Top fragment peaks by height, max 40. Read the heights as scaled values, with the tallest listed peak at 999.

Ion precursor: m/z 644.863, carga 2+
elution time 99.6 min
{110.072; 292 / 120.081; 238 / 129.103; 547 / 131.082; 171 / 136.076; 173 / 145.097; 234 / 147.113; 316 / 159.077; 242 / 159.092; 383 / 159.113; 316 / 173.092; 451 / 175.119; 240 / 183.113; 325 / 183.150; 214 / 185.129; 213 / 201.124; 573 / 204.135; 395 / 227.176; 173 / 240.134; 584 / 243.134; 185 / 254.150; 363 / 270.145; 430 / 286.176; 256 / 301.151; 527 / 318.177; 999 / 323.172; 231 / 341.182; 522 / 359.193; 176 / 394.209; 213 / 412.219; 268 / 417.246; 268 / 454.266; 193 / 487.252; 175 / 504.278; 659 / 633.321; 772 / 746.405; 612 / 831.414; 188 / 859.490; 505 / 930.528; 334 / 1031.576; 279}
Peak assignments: y1 (147.113), y2 (204.135), y3 (318.177), y4 (417.246), y5 (504.278), y6 (633.321), y7 (746.405), y8 (859.490), y9 (930.528), y10 (1031.576), b2 (159.077), b4 (359.193), y1-H2O (129.103), y3-NH3 (301.151), y5-NH3 (487.252), b3-H2O (240.134), b4-H2O (341.182), b5-H2O (412.219), a2 (131.082), int. TA-CO (145.097), int. TA (173.092), int. VT-H2O (183.113), int. AL (185.129), int. VT (201.124), int. LI (227.176), int. IE (243.134), int. TAL (286.176)
Best match: ASVTALIESVNGK (99%)
Modifications: none
Molecular formula: C55H97N15O20
Bonds covered: 11 of 12
Neutral mass: 1287.711 Da
Residues whose order the peaks leave open: A1-S2

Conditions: Sample origin: Mus musculus. Sample conditions: strain: C57BL/6J; material: isolated lung alveolar type 2 cells; genotype: Sftpc I73T knock-in (I73T/CreERT). Peptides were generated by digestion with trypsin. Fragmentation: HCD; instrument: Q Exactive HF.